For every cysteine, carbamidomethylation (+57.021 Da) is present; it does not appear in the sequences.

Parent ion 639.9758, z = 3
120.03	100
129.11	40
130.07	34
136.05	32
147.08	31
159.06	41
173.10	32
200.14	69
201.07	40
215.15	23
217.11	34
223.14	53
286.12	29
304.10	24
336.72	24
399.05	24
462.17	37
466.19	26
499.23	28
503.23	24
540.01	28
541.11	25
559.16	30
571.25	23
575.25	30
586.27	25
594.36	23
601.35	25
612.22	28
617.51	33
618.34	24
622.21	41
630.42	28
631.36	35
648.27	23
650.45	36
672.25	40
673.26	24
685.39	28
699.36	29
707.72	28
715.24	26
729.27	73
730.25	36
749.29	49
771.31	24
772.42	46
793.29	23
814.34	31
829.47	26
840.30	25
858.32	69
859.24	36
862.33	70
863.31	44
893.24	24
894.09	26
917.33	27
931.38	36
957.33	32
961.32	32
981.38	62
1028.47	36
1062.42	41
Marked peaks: Imm-F (120.03), y7 (729.27), y8 (858.32), b2 or y1-H2O (129.11), y6 (672.25), y4 (462.17), y7 13C (730.25), y8 13C (859.24), y18(2+) (931.38), y9 (957.33), b10 (961.32), y1 (147.08), b9 (814.34), y5 (575.25), b8 (715.24), y8-H2O (840.30), b12-H2O(2+) (586.27), y6(2+) (336.72)
Interpretation: GAGDGELDVFVEGPLGEEK
Confidence in the match: 0.99
Mods: none
Molecular formula: C83H128N20O32
Theoretical neutral mass: 1916.9004 Da
Bond coverage: 10 of 18
Residues whose order the peaks leave open: A2-D8, G16-E18

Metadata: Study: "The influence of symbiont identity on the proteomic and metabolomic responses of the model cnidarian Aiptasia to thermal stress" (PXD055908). The sample was prepared from Exaiptasia diaphana. Host fraction separated from symbionts by centrifugation, freeze-dried; proteins from metabolite-extraction pellet by filter-aided prep (SDC, reduction, alkylation, trypsin), C18 desalting; nanoLC C18 gradient, Orbitrap Fusion Lumos DDA top-20 HCD, ion-trap MS2. The sample: material: host tissue fraction (symbionts removed). Proteins were subjected to digestion with trypsin. The measurements used Orbitrap Fusion Lumos as the mass spectrometer and HCD for fragmentation. MS2 resolution: low (0.5 m/z tolerance).